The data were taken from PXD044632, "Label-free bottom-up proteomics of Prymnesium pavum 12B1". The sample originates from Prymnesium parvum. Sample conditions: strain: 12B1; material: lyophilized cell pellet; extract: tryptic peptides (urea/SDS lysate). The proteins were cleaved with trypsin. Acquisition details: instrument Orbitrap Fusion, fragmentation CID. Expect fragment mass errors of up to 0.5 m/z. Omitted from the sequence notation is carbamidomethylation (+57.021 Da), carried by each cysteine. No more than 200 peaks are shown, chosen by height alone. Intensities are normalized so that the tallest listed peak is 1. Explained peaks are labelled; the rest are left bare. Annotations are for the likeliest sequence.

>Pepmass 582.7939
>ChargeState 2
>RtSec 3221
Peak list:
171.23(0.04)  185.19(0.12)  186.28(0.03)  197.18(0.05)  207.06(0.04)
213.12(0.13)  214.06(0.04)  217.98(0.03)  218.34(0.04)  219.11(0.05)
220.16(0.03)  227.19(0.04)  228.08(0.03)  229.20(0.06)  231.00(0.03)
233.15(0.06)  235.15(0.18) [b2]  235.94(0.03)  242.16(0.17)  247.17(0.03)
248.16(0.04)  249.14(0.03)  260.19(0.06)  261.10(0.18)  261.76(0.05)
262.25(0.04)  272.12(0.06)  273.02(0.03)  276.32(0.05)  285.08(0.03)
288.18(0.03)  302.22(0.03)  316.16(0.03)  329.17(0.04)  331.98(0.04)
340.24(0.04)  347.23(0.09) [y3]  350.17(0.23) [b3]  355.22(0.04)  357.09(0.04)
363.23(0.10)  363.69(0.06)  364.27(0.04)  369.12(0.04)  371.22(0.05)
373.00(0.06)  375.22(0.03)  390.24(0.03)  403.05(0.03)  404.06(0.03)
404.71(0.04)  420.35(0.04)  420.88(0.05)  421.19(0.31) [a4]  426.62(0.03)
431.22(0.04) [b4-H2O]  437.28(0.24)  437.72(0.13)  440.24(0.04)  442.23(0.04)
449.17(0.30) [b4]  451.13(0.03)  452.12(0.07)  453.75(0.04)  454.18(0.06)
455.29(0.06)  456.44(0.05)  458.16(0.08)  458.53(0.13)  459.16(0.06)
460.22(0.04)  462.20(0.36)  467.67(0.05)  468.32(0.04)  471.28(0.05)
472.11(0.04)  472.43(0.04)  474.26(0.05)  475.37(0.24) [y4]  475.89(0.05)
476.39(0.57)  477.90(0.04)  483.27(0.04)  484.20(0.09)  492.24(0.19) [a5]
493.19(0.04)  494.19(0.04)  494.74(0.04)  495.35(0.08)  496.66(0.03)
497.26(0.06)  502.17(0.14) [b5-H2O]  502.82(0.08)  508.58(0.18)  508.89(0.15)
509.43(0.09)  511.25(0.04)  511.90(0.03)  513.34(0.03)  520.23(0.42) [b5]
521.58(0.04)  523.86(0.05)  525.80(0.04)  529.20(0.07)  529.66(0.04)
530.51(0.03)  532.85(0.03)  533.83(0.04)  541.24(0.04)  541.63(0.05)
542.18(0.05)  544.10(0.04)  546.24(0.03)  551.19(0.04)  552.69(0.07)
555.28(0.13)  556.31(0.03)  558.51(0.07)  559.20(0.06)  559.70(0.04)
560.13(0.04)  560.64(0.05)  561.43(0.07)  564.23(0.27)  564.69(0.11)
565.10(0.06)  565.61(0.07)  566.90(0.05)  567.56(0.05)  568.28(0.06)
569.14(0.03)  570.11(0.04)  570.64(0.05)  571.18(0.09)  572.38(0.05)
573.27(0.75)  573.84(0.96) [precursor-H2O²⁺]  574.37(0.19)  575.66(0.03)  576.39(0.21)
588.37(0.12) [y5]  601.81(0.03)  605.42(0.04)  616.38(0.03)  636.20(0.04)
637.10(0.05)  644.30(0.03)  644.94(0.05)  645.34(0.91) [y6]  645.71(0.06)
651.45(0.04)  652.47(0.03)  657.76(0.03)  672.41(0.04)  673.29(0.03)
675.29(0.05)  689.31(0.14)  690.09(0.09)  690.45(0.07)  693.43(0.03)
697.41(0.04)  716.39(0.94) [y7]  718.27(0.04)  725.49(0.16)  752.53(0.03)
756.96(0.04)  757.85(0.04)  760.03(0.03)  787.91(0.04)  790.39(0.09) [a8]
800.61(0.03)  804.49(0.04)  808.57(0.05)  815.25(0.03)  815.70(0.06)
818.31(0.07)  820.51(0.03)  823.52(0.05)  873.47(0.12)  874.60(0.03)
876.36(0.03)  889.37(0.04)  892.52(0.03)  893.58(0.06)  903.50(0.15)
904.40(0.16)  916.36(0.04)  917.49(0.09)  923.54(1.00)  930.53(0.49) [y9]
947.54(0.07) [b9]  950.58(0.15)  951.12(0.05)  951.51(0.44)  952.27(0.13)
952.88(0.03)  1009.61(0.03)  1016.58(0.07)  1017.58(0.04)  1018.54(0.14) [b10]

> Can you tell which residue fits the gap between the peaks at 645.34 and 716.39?
Subtraction gives 71.05, which matches the residue mass of alanine (A) (71.04).

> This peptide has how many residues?
11 amino acid residues.

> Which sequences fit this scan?
FSDVAGLQEAK, 99%

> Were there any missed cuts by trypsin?
It has none.

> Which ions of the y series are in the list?
y3, y4, y5, y6, y7 and y9.

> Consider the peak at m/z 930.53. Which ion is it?
That's y9 at m/z 930.53, in other words the last 9 residues (DVAGLQEAK), charge 1+.